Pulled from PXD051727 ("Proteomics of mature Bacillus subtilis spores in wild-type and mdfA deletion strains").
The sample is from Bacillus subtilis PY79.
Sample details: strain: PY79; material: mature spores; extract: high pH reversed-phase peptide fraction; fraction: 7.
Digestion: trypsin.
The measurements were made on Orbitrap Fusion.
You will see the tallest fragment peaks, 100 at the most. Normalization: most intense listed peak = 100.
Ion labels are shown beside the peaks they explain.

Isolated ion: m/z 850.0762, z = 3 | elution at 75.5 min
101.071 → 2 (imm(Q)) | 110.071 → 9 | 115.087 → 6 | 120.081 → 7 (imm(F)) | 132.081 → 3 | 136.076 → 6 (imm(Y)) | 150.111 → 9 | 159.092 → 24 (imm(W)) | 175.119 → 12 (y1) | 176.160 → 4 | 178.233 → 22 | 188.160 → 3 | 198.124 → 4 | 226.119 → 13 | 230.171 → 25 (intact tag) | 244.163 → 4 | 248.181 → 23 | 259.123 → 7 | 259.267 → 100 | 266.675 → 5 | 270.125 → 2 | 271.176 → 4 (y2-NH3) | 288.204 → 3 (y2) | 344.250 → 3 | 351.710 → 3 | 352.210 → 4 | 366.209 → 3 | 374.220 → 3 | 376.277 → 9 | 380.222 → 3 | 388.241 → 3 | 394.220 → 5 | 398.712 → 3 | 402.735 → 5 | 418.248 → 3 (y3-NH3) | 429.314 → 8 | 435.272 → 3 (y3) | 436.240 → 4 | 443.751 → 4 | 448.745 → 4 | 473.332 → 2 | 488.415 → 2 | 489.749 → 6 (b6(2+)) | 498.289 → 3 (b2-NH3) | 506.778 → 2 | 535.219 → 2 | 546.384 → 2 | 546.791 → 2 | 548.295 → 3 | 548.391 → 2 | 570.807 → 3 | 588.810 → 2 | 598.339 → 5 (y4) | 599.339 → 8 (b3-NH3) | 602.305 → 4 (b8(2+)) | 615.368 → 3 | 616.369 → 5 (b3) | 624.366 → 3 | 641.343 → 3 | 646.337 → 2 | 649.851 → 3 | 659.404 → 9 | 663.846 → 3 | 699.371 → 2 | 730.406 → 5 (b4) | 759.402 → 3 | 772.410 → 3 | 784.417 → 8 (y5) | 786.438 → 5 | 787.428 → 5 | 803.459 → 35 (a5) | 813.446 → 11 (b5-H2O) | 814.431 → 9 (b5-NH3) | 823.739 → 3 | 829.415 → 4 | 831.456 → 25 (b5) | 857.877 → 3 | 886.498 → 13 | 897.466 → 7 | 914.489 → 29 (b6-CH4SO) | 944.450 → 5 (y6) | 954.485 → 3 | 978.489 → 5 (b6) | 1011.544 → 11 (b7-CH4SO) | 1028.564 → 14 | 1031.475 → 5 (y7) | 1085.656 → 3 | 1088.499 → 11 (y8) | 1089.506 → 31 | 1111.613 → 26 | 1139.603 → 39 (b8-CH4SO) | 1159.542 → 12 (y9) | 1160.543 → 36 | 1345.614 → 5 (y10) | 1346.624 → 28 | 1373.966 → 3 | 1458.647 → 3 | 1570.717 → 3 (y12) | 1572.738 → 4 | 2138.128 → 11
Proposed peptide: [TMT6plex]-RETNTM[Oxidation]PQWAGSC[Carbamidomethyl]WYFLR, 99%
Mods: a TMT 6/10/11-plex tag on the N-terminus, oxidation on M6 and carbamidomethylation on C13
Theoretical neutral mass: 2547.1990 Da
Precursor error: +3.0 ppm
Explained intensity: 39%
Backbone bonds with an ion: 14 of 17
Protein's organism: Bacillus subtilis
Precursor neutral mass: 2547.207 Da
Order taken from the database: R1-T3, P7-Q8